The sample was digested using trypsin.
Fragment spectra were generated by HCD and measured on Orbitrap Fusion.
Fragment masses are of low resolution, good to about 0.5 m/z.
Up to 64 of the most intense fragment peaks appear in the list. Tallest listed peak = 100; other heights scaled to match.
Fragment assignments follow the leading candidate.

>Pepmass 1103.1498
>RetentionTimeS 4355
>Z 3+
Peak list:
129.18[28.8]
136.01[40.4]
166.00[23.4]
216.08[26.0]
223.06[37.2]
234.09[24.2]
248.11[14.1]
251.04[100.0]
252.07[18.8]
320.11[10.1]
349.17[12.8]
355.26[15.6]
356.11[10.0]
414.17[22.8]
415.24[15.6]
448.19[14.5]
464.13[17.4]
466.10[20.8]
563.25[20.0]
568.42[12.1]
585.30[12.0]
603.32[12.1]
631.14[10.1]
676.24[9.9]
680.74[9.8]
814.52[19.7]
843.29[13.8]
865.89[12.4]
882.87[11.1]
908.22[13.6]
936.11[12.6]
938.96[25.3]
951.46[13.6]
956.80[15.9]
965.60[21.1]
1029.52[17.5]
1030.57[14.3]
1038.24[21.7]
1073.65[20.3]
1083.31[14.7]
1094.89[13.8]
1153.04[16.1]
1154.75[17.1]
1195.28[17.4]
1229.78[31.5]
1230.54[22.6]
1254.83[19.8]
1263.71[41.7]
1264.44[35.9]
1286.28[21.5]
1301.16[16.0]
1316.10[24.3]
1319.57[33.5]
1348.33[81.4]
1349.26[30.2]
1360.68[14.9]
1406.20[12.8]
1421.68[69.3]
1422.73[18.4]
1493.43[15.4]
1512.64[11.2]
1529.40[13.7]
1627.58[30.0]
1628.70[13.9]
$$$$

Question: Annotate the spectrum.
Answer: 251.04 b2, 1348.33 y24^2+, 1421.68 y25^2+, 136.01 imm Y, 223.06 a2, 1319.57 y23^2+, 1627.58 y14, 1038.24 y17^2+, 466.10 b4, 1073.65 y18^2+, 563.25 y5, 814.52 y14^2+, 464.13 y4, 956.80 y16^2+, 448.19 b4-18, 248.11 y2, 1628.70 y14 iso1, 843.29 a9, 1529.40 y27^2+, 951.46 y8, 349.17 y3, 1512.64 y13, 882.87 y15^2+, 320.11 b3-18, 676.24 y6

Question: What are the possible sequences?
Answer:
- YSSQFGGGSQYAYFHDEDETSFQLVDTTK, 99%

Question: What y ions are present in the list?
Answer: y2, y3, y4, y5, y6, y8, y13, y14, y15, y16, y17, y18, y23, y24, y25 and y27.